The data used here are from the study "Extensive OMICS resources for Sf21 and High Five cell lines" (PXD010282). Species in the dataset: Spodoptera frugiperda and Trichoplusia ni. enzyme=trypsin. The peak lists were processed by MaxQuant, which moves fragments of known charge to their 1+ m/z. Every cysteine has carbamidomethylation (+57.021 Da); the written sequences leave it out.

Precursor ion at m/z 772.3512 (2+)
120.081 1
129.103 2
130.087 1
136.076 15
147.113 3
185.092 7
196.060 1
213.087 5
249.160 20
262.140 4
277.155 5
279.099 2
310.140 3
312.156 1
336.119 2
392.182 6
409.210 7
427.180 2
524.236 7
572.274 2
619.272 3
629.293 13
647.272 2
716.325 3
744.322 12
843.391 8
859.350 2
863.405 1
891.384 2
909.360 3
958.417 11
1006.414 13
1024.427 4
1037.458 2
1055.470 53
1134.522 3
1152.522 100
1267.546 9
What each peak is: y1+ +K at 147.113 | y2+ +D at 262.140 | y3+ +F at 409.210 | y4+ +Y at 572.274 | y5+ +G at 629.293 | y6+ +D at 744.322 | y7+ +V at 843.391 | y8+ +D at 958.417 | y9+ +P at 1055.470 | y10+ +P at 1152.522 | y11+ +D at 1267.546 | b2+ +LY at 277.155 | b3+ +D at 392.182 | y1-H2O+ at 129.103 | y1-NH3+ at 130.087 | y9-H2O+ at 1037.458 | y10-H2O+ at 1134.522 | a2+ at 249.160 | internal-DP-CO at 185.092 | internal-DP at 213.087 | internal-YD at 279.099 | internal-DPP at 310.140 | internal-PDV at 312.156 | internal-DGY at 336.119 | internal-PDVD at 427.180 | internal-PPDVD at 524.236 | internal-PDVDGY at 647.272 | immonium F at 120.081 | immonium Y at 136.076
Top hit: LYDPPDVDGYFDK (almost certain, 99%)
Modified residues: none
Molecular formula: C72H98N14O24
Precursor error: +0.0 ppm
Share of listed intensity explained: 91%
Bond coverage: 11 of 12
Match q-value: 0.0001
Species: Trichoplusia ni